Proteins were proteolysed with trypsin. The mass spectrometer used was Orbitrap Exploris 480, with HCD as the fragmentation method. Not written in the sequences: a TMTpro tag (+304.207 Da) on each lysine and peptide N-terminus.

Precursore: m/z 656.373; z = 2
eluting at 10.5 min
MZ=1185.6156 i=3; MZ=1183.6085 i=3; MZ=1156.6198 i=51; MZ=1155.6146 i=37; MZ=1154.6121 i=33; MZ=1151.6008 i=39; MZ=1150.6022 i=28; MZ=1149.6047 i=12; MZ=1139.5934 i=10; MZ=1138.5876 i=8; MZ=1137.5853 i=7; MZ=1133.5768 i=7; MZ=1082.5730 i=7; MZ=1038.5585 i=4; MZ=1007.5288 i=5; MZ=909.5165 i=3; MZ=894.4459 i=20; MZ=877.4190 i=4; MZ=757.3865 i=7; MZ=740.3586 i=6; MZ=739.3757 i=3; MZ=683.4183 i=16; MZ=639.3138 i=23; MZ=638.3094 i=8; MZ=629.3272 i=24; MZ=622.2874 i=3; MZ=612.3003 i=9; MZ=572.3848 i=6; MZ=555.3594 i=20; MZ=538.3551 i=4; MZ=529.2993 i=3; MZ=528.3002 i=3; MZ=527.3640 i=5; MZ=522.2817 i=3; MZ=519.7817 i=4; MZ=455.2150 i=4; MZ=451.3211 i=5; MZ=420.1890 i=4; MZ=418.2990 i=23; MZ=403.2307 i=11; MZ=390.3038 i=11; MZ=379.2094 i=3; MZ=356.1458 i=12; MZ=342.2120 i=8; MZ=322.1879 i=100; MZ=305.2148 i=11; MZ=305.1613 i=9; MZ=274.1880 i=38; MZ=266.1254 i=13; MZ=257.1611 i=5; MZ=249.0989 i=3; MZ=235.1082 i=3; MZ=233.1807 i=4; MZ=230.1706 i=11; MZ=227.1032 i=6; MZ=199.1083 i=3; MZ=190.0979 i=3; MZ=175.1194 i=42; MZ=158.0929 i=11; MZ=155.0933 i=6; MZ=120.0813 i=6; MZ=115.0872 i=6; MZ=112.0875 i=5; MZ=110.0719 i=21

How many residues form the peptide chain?
8 residues in total.

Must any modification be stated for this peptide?
None to report.

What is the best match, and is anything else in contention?
LHQPEEVR - 99%

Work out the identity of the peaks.
y1 (175.12), y2 (274.19), y3 (403.23), y5 (629.33), y6 (757.39), y7 (894.45), b1 (418.30), b2 (555.36), b3 (683.42), b5 (909.52), b6 (1038.56), b6++ (519.78), y1-NH3 (158.09), y2-NH3 (257.16), y5-NH3 (612.30), y6-H2O (739.38), y6-NH3 (740.36), y7-NH3 (877.42), a1 (390.30), a2 (527.36), int PEE (356.15), int PEEV (455.22), imm H (110.07), imm R-NH3 (112.09), whole tag (305.21)

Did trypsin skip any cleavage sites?
Count: 0.